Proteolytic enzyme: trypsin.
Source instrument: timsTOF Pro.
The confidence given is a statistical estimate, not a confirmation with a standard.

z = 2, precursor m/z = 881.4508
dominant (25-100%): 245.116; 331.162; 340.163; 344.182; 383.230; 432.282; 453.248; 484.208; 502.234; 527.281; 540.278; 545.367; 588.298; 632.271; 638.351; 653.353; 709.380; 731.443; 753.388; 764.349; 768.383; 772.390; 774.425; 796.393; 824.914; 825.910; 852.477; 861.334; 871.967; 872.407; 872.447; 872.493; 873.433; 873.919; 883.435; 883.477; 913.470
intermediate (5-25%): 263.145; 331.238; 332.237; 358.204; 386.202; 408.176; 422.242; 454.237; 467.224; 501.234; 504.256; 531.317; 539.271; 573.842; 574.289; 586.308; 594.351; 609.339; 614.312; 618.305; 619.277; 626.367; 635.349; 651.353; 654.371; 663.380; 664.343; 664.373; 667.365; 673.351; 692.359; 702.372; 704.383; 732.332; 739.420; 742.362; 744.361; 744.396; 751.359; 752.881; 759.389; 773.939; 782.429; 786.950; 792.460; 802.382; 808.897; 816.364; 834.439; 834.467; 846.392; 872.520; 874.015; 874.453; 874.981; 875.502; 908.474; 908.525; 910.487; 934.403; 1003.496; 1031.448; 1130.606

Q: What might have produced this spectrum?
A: IGSQDMNDAVWLTLAK, probability 0.99

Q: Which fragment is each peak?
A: 331.238 y3+, 386.202 b4+, 432.282 y4+, 484.208 b5-NH3+, 501.234 b5+, 545.367 y5+, 632.271 b6+, 731.443 y6+, 744.361 y13-NH3++, 752.881 y13++, 796.393 y14++, 824.914 y15++, 861.334 b8+, 872.447 precursor-H2O++, 1031.448 b10+, 1130.606 y10+

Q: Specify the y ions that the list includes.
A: y3, y4, y5, y6, y10, y13, y14 and y15.

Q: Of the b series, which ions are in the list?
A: b4, b5, b6, b8 and b10.